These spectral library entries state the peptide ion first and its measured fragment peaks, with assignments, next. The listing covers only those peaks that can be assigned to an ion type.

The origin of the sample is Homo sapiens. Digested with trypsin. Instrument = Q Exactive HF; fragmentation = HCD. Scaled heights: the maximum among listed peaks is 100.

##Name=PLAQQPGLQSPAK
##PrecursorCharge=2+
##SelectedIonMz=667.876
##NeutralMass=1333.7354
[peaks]
(101.071, 50%) imm(Q)|(129.103, 44%) y1-H2O|(130.086, 26%) y1-NH3|(147.113, 35%) y1|(183.149, 76%) a2
(211.144, 55%) b2|(282.182, 35%) b3|(315.203, 22%) y3|(402.235, 18%) y4|(410.239, 27%) b4
(538.301, 28%) b5|(797.450, 100%) y8|(908.482, 20%) y9-NH3|(925.508, 12%) y9|(1124.616, 29%) y11
Match probability: 99%